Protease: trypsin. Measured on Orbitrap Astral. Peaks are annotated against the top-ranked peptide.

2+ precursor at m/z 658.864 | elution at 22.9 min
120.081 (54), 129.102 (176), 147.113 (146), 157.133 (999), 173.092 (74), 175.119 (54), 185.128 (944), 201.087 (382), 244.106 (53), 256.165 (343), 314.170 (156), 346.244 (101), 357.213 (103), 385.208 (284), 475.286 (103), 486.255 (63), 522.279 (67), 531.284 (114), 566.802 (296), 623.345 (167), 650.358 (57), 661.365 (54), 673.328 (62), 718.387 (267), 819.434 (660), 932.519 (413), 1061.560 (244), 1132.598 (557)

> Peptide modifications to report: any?
None to report.

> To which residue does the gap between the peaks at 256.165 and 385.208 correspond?
The two peaks differ by 129.043; this matches glutamate (E), residue mass 129.043.

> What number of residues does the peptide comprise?
Peptide length = 12 residues.

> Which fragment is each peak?
| m/z | ion |
|---|---|
| 147.113 | y1 |
| 346.244 | y3 |
| 475.286 | y4 |
| 661.365 | y5 |
| 718.387 | y6 |
| 819.434 | y7 |
| 932.519 | y8 |
| 1061.560 | y9 |
| 531.284 | y9++ |
| 1132.598 | y10 |
| 566.802 | y10++ |
| 623.345 | y11++ |
| 185.128 | b2 |
| 256.165 | b3 |
| 385.208 | b4 |
| 129.102 | y1-H2O |
| 522.279 | y9-H2O++ |
| 157.133 | a2 |
| 357.213 | a4 |
| 173.092 | internal-AE-CO |
| 201.087 | internal-AE |
| 244.106 | internal-GW |
| 314.170 | internal-LAE |

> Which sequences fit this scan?
1. ALAELTGWEAKK - 99%

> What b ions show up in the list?
b2, b3 and b4.